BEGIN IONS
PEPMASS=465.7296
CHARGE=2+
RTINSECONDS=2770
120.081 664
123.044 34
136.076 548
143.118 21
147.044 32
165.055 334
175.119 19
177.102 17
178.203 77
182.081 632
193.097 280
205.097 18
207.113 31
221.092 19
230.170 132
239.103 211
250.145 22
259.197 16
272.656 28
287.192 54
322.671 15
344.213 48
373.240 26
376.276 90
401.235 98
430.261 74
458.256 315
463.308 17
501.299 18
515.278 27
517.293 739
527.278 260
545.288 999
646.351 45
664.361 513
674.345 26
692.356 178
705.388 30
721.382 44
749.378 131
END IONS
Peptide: (tmt)-GGGGSFGY
ID confidence: 99%
Runners-up: -
PTMs: a TMT 6/10/11-plex tag on the N-terminus
Molecular formula: C39[13C]4H60N9[15N]O13
Theoretical neutral mass: 929.4446 Da
Mass error: +0.1 ppm
Share of listed intensity explained: 84%
Taxon: Homo sapiens
Measured neutral mass: 929.445 Da
Termini: one end was not made by the enzyme
Fragment annotation: 120.081 imm(F) | 136.076 imm(Y) | 177.102 internal-FG-CO | 182.081 y1 | 205.097 internal-FG | 221.092 y2-H2O | 230.170 whole tag | 239.103 y2 | 259.197 a1 | 287.192 b1 | 344.213 b2 | 373.240 a3 | 401.235 b3 | 430.261 a4 | 458.256 b4 | 517.293 a5 | 527.278 b5-H2O | 545.288 b5 | 664.361 a6 | 674.345 b6-H2O | 692.356 b6 | 721.382 a7 | 749.378 b7

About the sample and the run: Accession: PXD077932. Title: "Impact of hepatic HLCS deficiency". Species: Mus musculus. Sample conditions: run type: fraction series; material: liver; genotype: Hlcs floxed; time: 24 h fasted; tmt mix: eGFP-injected control and iCre-injected Hlcs liver knockout; fraction: 20. Protein digestion was performed with trypsin. Which instrument and fragmentation? Orbitrap Fusion Lumos and HCD.